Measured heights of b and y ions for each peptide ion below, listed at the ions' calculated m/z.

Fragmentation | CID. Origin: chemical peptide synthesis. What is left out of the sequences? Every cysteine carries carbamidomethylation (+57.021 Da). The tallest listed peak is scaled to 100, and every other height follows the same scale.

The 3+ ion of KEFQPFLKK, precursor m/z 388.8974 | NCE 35
pic 129.576 intensité 12 = b2++
pic 147.113 intensité 15 = y1
pic 258.145 intensité 12 = b2
pic 267.140 intensité 12 = b4++
pic 275.208 intensité 12 = y2
pic 315.666 intensité 15 = b5++
pic 316.710 intensité 100 = y5++
pic 380.739 intensité 8 = y6++
pic 388.292 intensité 8 = y3
pic 405.213 intensité 23 = b3
pic 454.274 intensité 23 = y7++
pic 509.790 intensité 81 = b8++
pic 518.795 intensité 88 = y8++
pic 533.272 intensité 42 = b4
pic 535.360 intensité 35 = y4
pic 630.325 intensité 8 = b5
pic 632.413 intensité 77 = y5
pic 760.472 intensité 4 = y6
pic 890.477 intensité 4 = b7

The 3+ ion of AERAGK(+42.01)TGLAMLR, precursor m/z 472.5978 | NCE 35
pic 175.119 intensité 4 = y1
pic 179.098 intensité 4 = b3++
pic 201.087 intensité 6 = b2
pic 214.616 intensité 2 = b4++
pic 243.127 intensité 3 = b5++
pic 245.644 intensité 4 = y4++
pic 288.203 intensité 8 = y2
pic 302.186 intensité 11 = y5++
pic 328.180 intensité 15 = b6++
pic 330.697 intensité 4 = y6++
pic 357.188 intensité 2 = b3
pic 378.704 intensité 23 = b7++
pic 381.221 intensité 9 = y7++
pic 407.214 intensité 18 = b8++
pic 419.243 intensité 33 = y3
pic 428.225 intensité 10 = b4
pic 463.756 intensité 94 = b9++
pic 466.273 intensité 100 = y8++
pic 485.247 intensité 5 = b5
pic 490.281 intensité 76 = y4
pic 494.784 intensité 1 = y9++
pic 499.275 intensité 19 = b10++
pic 530.303 intensité 4 = y10++
pic 564.795 intensité 7 = b11++
pic 603.365 intensité 23 = y5
pic 608.353 intensité 21 = y11++
pic 621.337 intensité 4 = b12++
pic 655.352 intensité 10 = b6
pic 660.386 intensité 22 = y6
pic 672.874 intensité 10 = y12++
pic 756.400 intensité 8 = b7
pic 761.434 intensité 12 = y7
pic 813.421 intensité 7 = b8

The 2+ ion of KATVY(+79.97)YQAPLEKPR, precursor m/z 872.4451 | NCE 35
pic 272.172 intensité 7 = y2
pic 301.187 intensité 2 = b3
pic 400.267 intensité 19 = y3
pic 529.309 intensité 7 = y4
pic 551.752 intensité 2 = b9++
pic 608.294 intensité 2 = b10++
pic 642.393 intensité 5 = y5
pic 643.285 intensité 7 = b5
pic 672.815 intensité 10 = b11++
pic 722.355 intensité 8 = y11++
pic 739.446 intensité 100 = y6
pic 772.879 intensité 45 = y12++
pic 785.389 intensité 3 = b13++
pic 806.348 intensité 15 = b6
pic 808.398 intensité 35 = y13++
pic 810.483 intensité 54 = y7
pic 934.407 intensité 15 = b7
pic 938.542 intensité 21 = y8
pic 1005.444 intensité 41 = b8
pic 1101.605 intensité 33 = y9
pic 1102.497 intensité 10 = b9
pic 1215.581 intensité 5 = b10
pic 1344.635 intensité 45 = y10
pic 1443.703 intensité 8 = y11
pic 1472.719 intensité 12 = b12
pic 1544.751 intensité 4 = y12
pic 1615.788 intensité 3 = y13

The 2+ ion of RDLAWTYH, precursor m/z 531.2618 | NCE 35
pic 156.077 intensité 15 = y1
pic 272.135 intensité 4 = b2
pic 319.140 intensité 15 = y2
pic 339.156 intensité 2 = y5++
pic 372.195 intensité 1 = b6++
pic 385.219 intensité 3 = b3
pic 420.188 intensité 13 = y3
pic 453.211 intensité 2 = y7++
pic 453.727 intensité 1 = b7++
pic 456.257 intensité 8 = b4
pic 606.267 intensité 6 = y4
pic 642.336 intensité 22 = b5
pic 677.304 intensité 3 = y5
pic 743.383 intensité 28 = b6
pic 790.388 intensité 3 = y6
pic 905.415 intensité 4 = y7
pic 906.447 intensité 100 = b7

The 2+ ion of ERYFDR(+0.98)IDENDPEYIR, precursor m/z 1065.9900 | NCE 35
pic 451.266 intensité 4 = y3
pic 677.362 intensité 100 = y5
pic 711.310 intensité 29 = b5
pic 792.389 intensité 1 = y6
pic 906.432 intensité 3 = y7
pic 1001.469 intensité 6 = y15++
pic 1035.474 intensité 97 = y8
pic 1096.506 intensité 9 = b8
pic 1150.501 intensité 2 = y9
pic 1263.585 intensité 3 = y10
pic 1420.670 intensité 13 = y11
pic 1454.618 intensité 29 = b11

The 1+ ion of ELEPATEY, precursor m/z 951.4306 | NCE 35
pic 412.171 intensité 3 = y3
pic 540.266 intensité 3 = b5
pic 580.261 intensité 100 = y5
pic 641.314 intensité 14 = b6
pic 709.304 intensité 8 = y6
pic 770.357 intensité 48 = b7

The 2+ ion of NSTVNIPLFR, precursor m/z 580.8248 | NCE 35
pic 175.119 intensité 1 = y1
pic 202.082 intensité 6 = b2
pic 303.130 intensité 3 = b3
pic 322.187 intensité 2 = y2
pic 402.198 intensité 7 = b4
pic 435.271 intensité 2 = y3
pic 480.287 intensité 6 = y8++
pic 516.241 intensité 5 = b5
pic 523.803 intensité 4 = y9++
pic 532.324 intensité 100 = y4
pic 629.325 intensité 37 = b6
pic 645.408 intensité 15 = y5
pic 759.451 intensité 69 = y6
pic 839.462 intensité 1 = b8
pic 858.520 intensité 32 = y7
pic 959.567 intensité 22 = y8
pic 986.531 intensité 4 = b9

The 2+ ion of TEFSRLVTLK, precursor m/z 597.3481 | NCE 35
pic 231.098 intensité 13 = b2
pic 260.197 intensité 10 = y2
pic 311.153 intensité 2 = b5++
pic 361.245 intensité 23 = y3
pic 365.253 intensité 2 = y6++
pic 367.695 intensité 4 = b6++
pic 408.769 intensité 5 = y7++
pic 417.229 intensité 2 = b7++
pic 460.313 intensité 7 = y4
pic 465.198 intensité 4 = b4
pic 467.753 intensité 6 = b8++
pic 482.303 intensité 100 = y8++
pic 524.295 intensité 12 = b9++
pic 546.824 intensité 16 = y9++
pic 573.397 intensité 14 = y5
pic 621.299 intensité 6 = b5
pic 729.498 intensité 6 = y6
pic 734.383 intensité 13 = b6
pic 816.530 intensité 12 = y7
pic 833.452 intensité 53 = b7
pic 934.499 intensité 38 = b8
pic 963.599 intensité 28 = y8
pic 1047.583 intensité 65 = b9

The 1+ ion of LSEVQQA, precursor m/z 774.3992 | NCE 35
pic 330.166 intensité 8 = b3
pic 346.172 intensité 18 = y3
pic 429.234 intensité 17 = b4
pic 445.241 intensité 8 = y4
pic 557.293 intensité 57 = b5
pic 574.283 intensité 18 = y5
pic 661.315 intensité 1 = y6
pic 685.352 intensité 100 = b6

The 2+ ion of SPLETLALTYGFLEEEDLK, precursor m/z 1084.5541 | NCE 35
pic 375.224 intensité 3 = y3
pic 427.219 intensité 4 = b4
pic 504.266 intensité 9 = y4
pic 528.266 intensité 4 = b5
pic 633.309 intensité 16 = y5
pic 641.350 intensité 12 = b6
pic 712.388 intensité 20 = b7
pic 762.352 intensité 27 = y6
pic 764.383 intensité 2 = y13++
pic 820.924 intensité 6 = y14++
pic 825.472 intensité 27 = b8
pic 871.448 intensité 1 = y15++
pic 875.436 intensité 28 = y7
pic 926.519 intensité 15 = b9
pic 1022.504 intensité 36 = y8
pic 1041.038 intensité 2 = y18++
pic 1079.526 intensité 1 = y9
pic 1146.604 intensité 9 = b11
pic 1242.589 intensité 75 = y10
pic 1293.672 intensité 7 = b12
pic 1343.637 intensité 100 = y11
pic 1406.757 intensité 11 = b13
pic 1456.721 intensité 52 = y12
pic 1527.758 intensité 38 = y13
pic 1535.799 intensité 9 = b14
pic 1640.842 intensité 7 = y14
pic 1664.842 intensité 4 = b15
pic 1741.889 intensité 7 = y15
pic 1793.884 intensité 4 = b16
pic 1870.932 intensité 2 = y16
pic 1908.911 intensité 4 = b17

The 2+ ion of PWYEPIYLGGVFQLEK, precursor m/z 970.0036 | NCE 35
pic 284.139 intensité 6 = b2
pic 389.239 intensité 3 = y3
pic 447.203 intensité 10 = b3
pic 517.298 intensité 2 = y4
pic 576.245 intensité 28 = b4
pic 577.316 intensité 4 = y10++
pic 664.366 intensité 9 = y5
pic 673.298 intensité 2 = b5
pic 682.385 intensité 3 = y12++
pic 763.435 intensité 2 = y6
pic 786.382 intensité 9 = b6
pic 820.456 intensité 9 = y7
pic 877.478 intensité 38 = y8
pic 921.477 intensité 5 = y15++
pic 949.445 intensité 13 = b7
pic 990.562 intensité 16 = y9
pic 1062.530 intensité 19 = b8
pic 1119.551 intensité 5 = b9
pic 1153.625 intensité 18 = y10
pic 1176.572 intensité 2 = b10
pic 1266.709 intensité 4 = y11
pic 1275.641 intensité 6 = b11
pic 1363.762 intensité 100 = y12
pic 1422.709 intensité 3 = b12
pic 1492.805 intensité 15 = y13
pic 1550.768 intensité 4 = b13
pic 1655.868 intensité 18 = y14
pic 1663.852 intensité 3 = b14
pic 1792.895 intensité 3 = b15

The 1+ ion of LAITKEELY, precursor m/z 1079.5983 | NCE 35
pic 399.260 intensité 3 = b4
pic 527.355 intensité 4 = b5
pic 656.398 intensité 15 = b6
pic 681.345 intensité 5 = y5
pic 782.393 intensité 12 = y6
pic 785.440 intensité 30 = b7
pic 895.477 intensité 4 = y7
pic 898.524 intensité 100 = b8